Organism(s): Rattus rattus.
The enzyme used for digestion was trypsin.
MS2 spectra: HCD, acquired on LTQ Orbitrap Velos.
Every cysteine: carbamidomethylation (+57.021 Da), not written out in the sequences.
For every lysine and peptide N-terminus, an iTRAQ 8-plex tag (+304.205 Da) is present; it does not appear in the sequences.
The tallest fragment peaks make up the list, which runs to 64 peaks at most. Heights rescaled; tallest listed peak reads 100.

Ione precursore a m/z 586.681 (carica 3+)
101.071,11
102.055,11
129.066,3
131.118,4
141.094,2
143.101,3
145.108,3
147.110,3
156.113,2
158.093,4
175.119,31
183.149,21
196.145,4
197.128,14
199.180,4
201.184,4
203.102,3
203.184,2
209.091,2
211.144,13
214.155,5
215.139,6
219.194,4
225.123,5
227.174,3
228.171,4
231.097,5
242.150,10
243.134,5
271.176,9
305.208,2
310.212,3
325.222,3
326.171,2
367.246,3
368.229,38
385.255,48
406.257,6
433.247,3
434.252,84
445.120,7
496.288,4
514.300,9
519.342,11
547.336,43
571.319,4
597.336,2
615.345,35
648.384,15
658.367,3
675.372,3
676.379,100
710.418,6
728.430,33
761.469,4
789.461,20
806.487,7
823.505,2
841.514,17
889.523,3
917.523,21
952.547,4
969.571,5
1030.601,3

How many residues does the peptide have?
It has 12 residues.

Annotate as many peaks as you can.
[(676.38, "b3+"), (434.25, "b1+"), (385.26, "y3+"), (547.34, "b2+"), (368.23, "y3-NH3+"), (615.35, "y5+"), (728.43, "y6+"), (175.12, "y1+"), (183.15, "internal PI-CO"), (917.52, "b5+"), (789.46, "b4+"), (841.51, "y7+"), (648.38, "a3+"), (197.13, "internal LT-H2O"), (211.14, "internal PI"), (101.07, "imm(Q)"), (102.06, "imm(E)"), (519.34, "a2+"), (242.15, "internal LQ"), (271.18, "y2-NH3+"), (514.30, "y4+"), (710.42, "y6-H2O+"), (215.14, "internal LT"), (406.26, "a1+"), (225.12, "internal LE-H2O"), (243.13, "internal LE"), (231.10, "internal TE"), (214.16, "internal LQ-CO"), (969.57, "y8+"), (761.47, "a4+"), (158.09, "y1-NH3+"), (496.29, "y4-H2O+"), (199.18, "internal IL-CO"), (952.55, "y8-NH3+"), (227.17, "internal IL"), (889.52, "a5+"), (1030.60, "b6+"), (203.10, "internal TE-CO"), (658.37, "b3-H2O+"), (367.25, "y3-H2O+"), (305.21, "cleaved tag"), (823.51, "y7-H2O+"), (597.34, "y5-H2O+")]

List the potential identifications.
ELELQILTEPIR (firm, 99%)

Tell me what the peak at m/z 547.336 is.
m/z 547.336 represents b2+, namely the first 2 residues (EL), charge 1+.